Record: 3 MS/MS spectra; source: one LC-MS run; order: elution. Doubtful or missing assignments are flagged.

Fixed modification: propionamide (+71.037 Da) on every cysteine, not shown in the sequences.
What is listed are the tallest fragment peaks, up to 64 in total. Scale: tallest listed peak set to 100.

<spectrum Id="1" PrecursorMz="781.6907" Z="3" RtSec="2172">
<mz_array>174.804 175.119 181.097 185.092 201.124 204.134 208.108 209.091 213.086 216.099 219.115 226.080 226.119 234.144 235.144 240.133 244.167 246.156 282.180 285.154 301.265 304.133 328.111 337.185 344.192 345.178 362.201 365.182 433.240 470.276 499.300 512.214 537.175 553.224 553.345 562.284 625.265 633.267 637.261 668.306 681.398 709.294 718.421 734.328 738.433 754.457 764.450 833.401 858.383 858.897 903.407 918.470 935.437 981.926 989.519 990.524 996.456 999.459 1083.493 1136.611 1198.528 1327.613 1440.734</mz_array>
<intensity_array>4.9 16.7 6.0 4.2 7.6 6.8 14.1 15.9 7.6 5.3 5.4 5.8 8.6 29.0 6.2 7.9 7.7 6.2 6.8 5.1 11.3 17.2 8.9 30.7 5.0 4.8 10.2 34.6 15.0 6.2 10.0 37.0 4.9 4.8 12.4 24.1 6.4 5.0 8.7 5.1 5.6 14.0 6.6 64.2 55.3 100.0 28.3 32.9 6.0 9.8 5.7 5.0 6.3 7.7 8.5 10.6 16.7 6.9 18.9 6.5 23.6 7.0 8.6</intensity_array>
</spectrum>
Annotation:
* 208.108 = b2-H2O
* 209.091 = b2-NH3
* 216.099 = internal QS
* 226.119 = b2
* 234.144 = y2
* 304.133 = internal GVM(ox)
* 344.192 = y3-H2O
* 345.178 = y3-NH3
* 362.201 = y3
* 365.182 = b4-NH3
* 433.240 = y4
* 512.214 = b5-NH3
* 562.284 = y5
* 668.306 = b7-NH3
* 734.328 = y7
* 833.401 = y8
* 858.383 = y16^2
* 996.456 = y9
* 1083.493 = y10
* 1198.528 = y11
Rank 1: QPGVM(ox)VGM(ox)GQKDSYVGDEAQSK
Probability correct: 0.99
Alternative assignments: -
Cleavages seen: 11 of 21
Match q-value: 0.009

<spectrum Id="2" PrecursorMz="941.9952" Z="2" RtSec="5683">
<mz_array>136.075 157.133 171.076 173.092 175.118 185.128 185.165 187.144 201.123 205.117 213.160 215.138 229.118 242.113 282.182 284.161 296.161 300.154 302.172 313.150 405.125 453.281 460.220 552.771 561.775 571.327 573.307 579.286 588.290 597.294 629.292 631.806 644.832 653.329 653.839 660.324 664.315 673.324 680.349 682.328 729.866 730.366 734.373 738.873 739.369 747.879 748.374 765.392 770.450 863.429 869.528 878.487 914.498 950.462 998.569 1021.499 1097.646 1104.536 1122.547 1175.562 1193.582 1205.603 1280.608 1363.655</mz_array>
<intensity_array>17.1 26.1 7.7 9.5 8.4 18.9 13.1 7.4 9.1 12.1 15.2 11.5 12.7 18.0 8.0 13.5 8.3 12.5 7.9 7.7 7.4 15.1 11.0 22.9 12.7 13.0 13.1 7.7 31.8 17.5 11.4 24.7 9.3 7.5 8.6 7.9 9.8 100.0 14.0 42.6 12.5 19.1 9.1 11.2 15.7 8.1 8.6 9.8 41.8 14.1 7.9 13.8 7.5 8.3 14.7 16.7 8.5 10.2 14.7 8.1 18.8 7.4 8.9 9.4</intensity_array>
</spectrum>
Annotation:
* 136.075 = Imm-Y
* 157.133 = a2
* 185.128 = b2
* 205.117 = y2
* 282.182 = b3
* 644.832 = b12-H2O^2
* 653.839 = b12^2
* 680.349 = b13-H2O^2
* 1205.603 = b11
Rank 1: ALPPTFKYESATASTLVS
Probability correct: 0.45
Alternative assignments: -

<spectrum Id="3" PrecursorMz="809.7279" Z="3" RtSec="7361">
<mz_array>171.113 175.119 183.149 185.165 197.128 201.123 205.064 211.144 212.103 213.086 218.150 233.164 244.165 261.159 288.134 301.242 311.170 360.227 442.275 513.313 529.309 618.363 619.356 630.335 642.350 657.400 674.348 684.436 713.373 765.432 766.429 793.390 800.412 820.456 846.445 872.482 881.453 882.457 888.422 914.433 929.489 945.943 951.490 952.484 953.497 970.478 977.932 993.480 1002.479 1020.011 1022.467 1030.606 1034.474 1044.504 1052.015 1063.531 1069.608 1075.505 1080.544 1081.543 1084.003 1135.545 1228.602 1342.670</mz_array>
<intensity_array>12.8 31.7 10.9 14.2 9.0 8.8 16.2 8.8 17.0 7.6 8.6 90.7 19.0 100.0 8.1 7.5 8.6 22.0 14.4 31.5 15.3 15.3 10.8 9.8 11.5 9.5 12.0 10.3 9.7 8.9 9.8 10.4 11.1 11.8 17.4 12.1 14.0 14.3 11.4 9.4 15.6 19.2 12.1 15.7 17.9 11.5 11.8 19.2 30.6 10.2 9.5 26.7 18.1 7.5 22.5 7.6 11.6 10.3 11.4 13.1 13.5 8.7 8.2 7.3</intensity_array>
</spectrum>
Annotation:
* 175.119 = y1
* 233.164 = a2
* 261.159 = b2
* 360.227 = b3
* 513.313 = y4
* 642.350 = y5
* 846.445 = y7
* 977.932 = y16^2
* 993.480 = y8
* 1002.479 = y17-CH4SO^2
* 1034.474 = y17^2
* 1044.504 = y9-CH4SO
* 1052.015 = y18-CH4SO^2
* 1075.505 = y18-NH3^2
* 1084.003 = y18^2
Rank 1: FLVLDEADRM(ox)LDM(ox)GFEPQIR
Probability correct: 0.90
Alternative assignments: -
Cleavages seen: 8 of 19
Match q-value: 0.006

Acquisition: The study isolates and characterises a virophage (PgVV-14T) that co-infects the alga Phaeocystis globosa together with the giant virus PgV-14T. Proteomics was done on purified viral particles, a virophage-only lysate, and infected versus control cells at early, middle and late infection (4, 6 and 8 h). Sample details: method: Q Exactive HF. The proteins had been digested by trypsin. Ions fragmented via HCD.